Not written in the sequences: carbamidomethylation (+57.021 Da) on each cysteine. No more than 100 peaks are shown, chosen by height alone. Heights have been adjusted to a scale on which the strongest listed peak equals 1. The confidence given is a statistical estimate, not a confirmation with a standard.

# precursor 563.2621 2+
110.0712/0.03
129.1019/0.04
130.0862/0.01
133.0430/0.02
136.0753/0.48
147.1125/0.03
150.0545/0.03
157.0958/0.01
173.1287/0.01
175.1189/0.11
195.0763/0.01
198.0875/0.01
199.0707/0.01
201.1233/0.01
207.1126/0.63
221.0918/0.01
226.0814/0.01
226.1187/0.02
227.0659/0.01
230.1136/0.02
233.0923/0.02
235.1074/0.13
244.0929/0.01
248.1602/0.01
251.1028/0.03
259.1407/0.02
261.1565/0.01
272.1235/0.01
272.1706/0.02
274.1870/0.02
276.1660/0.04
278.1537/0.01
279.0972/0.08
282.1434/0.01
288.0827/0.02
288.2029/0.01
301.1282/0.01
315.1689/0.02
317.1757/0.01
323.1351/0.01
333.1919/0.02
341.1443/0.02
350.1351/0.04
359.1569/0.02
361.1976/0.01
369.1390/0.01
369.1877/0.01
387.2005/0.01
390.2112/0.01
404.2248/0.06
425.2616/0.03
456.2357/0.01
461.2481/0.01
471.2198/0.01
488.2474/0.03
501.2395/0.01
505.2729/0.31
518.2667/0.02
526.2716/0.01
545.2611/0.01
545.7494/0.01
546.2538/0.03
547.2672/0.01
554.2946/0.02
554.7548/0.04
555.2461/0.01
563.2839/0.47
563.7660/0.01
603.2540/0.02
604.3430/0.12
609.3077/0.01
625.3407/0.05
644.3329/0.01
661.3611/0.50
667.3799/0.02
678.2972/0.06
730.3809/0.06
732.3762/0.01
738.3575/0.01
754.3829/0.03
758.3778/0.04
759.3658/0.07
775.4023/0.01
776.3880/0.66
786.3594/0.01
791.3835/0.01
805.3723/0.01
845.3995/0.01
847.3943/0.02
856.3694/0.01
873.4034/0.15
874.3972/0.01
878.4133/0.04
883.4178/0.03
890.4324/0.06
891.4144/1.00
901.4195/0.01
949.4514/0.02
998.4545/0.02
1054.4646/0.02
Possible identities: {"AYDN[Deamidated]GVTQTR": 0.99}
Mods: deamidation on N4
Formula: C46H72N14O19
Mass error: -0.2 ppm
Backbone bonds with an ion: 8 of 9
Protein: Peptidase S1 domain-containing protein (g.23598, A0A1B6G9F8)
Neutral mass: 1124.510 Da
Explained peaks:
| m/z | ion |
|---|---|
| 891.4144 | y8 |
| 776.3880 | y7 |
| 207.1126 | a2 |
| 661.3611 | y6 |
| 136.0753 | Imm-Y |
| 505.2729 | y4 |
| 873.4034 | y8-H2O |
| 235.1074 | b2 |
| 604.3430 | y5 |
| 175.1189 | y1 |
| 279.0972 | int(YD) |
| 759.3658 | y7-NH3 |
| 404.2248 | y3 |
| 276.1660 | y2 |
| 350.1351 | b3 |
| 129.1019 | int(GV-CO) |
| 758.3778 | y7-H2O |
| 251.1028 | int(YD-CO) |
| 488.2474 | y4-NH3 |
| 259.1407 | y2-NH3 |
| 230.1136 | int(TQ) |
| 288.0827 | int(DN[Deamidated]G) |
| 644.3329 | y6-NH3 |
| 173.1287 | int(VT-CO) |
| 272.1235 | int(N[Deamidated]GV) |
| 387.2005 | y3-NH3 |
| 201.1233 | int(VT) |
| 157.0958 | int(GV) |

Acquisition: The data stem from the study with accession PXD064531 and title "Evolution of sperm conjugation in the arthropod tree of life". Spermatostyles microdissected from seminal vesicles, sperm removed, solubilised in Laemmli buffer, separated by SDS-PAGE into 4 slices, in-gel trypsin digestion; nanoLC C18 90 min gradient on Orbitrap Fusion Lumos, data-dependent top-20 CID MS/MS. Recorded for this sample: organism: Cuerna striata; material: spermatostyles (pooled from several males); extract: SDS-PAGE gel slice, in-gel tryptic digest; fraction: gel slice 4. Digestion: trypsin. For these measurements the instrument was Orbitrap Fusion Lumos.